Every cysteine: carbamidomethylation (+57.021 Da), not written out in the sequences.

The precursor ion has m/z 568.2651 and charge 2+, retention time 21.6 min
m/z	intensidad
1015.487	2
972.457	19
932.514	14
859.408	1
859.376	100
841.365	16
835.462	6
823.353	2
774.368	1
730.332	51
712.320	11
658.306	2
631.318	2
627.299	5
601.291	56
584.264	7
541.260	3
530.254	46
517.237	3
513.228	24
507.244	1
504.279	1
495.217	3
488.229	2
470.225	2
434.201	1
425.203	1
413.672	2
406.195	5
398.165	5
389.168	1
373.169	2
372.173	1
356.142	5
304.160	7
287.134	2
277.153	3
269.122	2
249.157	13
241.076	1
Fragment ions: y_2 (304.160), y_4 (530.254), y_5 (601.291), y_6 (730.332), y_7 (859.376), y_8 (972.457), b_2 (277.153), b_3 (406.195), y_2-17 (287.134), y_4-17 (513.228), y_5-17 (584.264), y_6-18 (712.320), y_7-18 (841.365), a_2 (249.157), internal PEE (356.142), internal LEE (372.173)
Suggested sequence: YLEEAPEER
Conf.: confident
Alternatives: none
Chemical formula: C49H74N12O19
Monoisotopic mass: 1134.5193 Da
Precursor mass error: -3.2 ppm
Intensity explained: 85%
Neutral mass: 1134.516 Da
Residues whose order the peaks leave open: P6-E7, E8-R9

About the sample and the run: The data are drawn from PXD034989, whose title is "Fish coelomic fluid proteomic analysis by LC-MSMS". The protein sample was treated with trypsin for digestion. The spectra were recorded on timsTOF Pro.